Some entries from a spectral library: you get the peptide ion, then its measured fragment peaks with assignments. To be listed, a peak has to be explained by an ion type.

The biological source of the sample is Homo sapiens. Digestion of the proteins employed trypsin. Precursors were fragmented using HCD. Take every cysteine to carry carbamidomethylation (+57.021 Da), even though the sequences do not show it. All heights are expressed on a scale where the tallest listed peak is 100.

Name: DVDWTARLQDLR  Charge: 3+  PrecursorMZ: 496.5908
158.09	2	y1-NH3
159.09	8	imm(W)
175.12	10	y1
187.11	84	a2
215.10	13	b2
271.18	4	y2-NH3
274.12	6	int. DW-CO
288.20	100	y2
302.11	3	int. DW
330.13	4	b3
403.23	1	y3
436.26	4	y7 2+
486.78	13	y8 2+
531.29	2	y4
570.82	1	y9-H2O 2+
571.31	2	y9-NH3 2+
579.82	24	y9 2+
628.33	2	y10-H2O 2+
628.83	3	y10-NH3 2+
637.33	48	y10 2+
644.37	3	y5
783.44	2	y6-NH3
854.48	3	y7-NH3
955.53	4	y8-NH3
Confidence: 99%

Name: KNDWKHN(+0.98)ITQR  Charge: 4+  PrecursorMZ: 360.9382
110.07	9	imm(H)
112.09	1	imm(R-NH3)
157.11	1	y1-H2O
158.09	2	y1-NH3
159.09	13	imm(W)
175.12	22	y1
225.13	2	b2-H2O
226.12	11	b2-NH3
230.11	2	int. TQ
253.09	11	int. HN(+0.98)
285.17	2	y2-H2O
286.15	12	y2-NH3
303.18	32	y2
340.16	7	b3-H2O
341.15	56	b3-NH3
358.17	24	b3
386.21	2	y3-H2O
387.20	2	y3-NH3
404.23	100	y3
454.21	6	b7-NH3 2+
462.72	2	b7 2+
517.31	15	y4
567.27	9	int. DWKH
632.34	10	y5
Confidence: 99%

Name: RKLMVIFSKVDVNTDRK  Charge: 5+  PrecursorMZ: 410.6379
120.08	86	imm(F)
129.10	100	y1-H2O
152.11	34	y2 2+
187.11	36	int. VD-CO
190.64	15	b3-H2O 2+
215.10	17	int. VD
216.13	29	int. SK
260.15	12	y4 2+
285.20	29	b2
303.21	37	y2
314.70	17	b5 2+
317.17	11	y5 2+
366.70	29	y6 2+
370.29	13	a3
371.24	15	b6 2+
398.29	16	b3
407.04	19	parent-H2O 5+
407.23	30	parent-NH3 5+
407.43	23	parent-NH3 5+ iso1
418.24	38	y3
424.22	38	y7 2+
436.90	18	y11 3+
439.93	24	b11 3+
462.27	13	int. FSKV
473.75	41	y8 2+
519.29	61	y4
537.80	18	y9 2+
572.80	11	y10-NH3 2+
581.31	41	y10 2+
600.40	21	a5
616.30	23	y5-NH3
628.39	53	b5
633.33	59	y5
645.84	13	y11-H2O 2+
646.34	17	y11-H2O 2+ iso1
654.85	61	y11 2+
659.39	20	b11 2+
711.39	19	y12 2+
732.40	23	y6
741.48	22	b6
830.40	12	y7-NH3
847.42	38	y7
888.55	14	b7
946.49	25	y8
Confidence: 99%